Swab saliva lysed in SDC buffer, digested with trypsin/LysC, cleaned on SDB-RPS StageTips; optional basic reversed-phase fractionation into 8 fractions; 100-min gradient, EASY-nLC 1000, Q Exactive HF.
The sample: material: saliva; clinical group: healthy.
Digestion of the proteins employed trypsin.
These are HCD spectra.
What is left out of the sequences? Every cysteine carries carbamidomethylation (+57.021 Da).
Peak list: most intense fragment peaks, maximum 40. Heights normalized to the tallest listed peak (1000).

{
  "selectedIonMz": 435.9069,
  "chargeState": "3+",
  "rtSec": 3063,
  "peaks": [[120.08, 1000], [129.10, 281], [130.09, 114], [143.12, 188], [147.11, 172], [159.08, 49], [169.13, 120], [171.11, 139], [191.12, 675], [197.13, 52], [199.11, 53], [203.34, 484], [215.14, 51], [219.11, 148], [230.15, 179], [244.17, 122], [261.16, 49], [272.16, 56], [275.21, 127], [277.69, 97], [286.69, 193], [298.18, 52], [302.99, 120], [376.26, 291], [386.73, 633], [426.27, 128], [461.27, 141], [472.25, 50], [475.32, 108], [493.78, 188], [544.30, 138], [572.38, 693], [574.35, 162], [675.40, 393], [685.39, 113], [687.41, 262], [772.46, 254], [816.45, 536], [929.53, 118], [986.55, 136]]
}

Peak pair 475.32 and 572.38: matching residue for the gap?
The interval measures 97.06 and matches proline (P), residue mass 97.05.

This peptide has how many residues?
12 residues in total.

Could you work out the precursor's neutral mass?
1304.699 Da. Working: subtract the proton mass 1.00728 from the m/z, then multiply by 3.

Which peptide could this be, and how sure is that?
AFTGIEDPVTKK, 0.99

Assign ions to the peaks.
147.11 y1; 275.21 y2; 376.26 y3; 475.32 y4; 572.38 y5; 286.69 y5++; 687.41 y6; 816.45 y7; 929.53 y8; 986.55 y9; 493.78 y9++; 544.30 y10++; 219.11 b2; 129.10 y1-H2O; 130.09 y1-NH3; 277.69 y5-H2O++; 472.25 b5-H2O; 191.12 a2; 143.12 internal GI-CO; 159.08 internal TG; 169.13 internal PV-CO; 171.11 internal GI; 197.13 internal PV; 230.15 internal TK; 272.16 internal TGI; 298.18 internal PVT; 426.27 internal PVTK; 120.08 imm(F)

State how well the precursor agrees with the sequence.
The expected m/z is 435.9065, making the error +1.0 ppm.

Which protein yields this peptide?
Envoplakin (EVPL, Q92817), residues 1902 to 1913.

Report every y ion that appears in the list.
y1, y2, y3, y4, y5, y6, y7, y8, y9 and y10.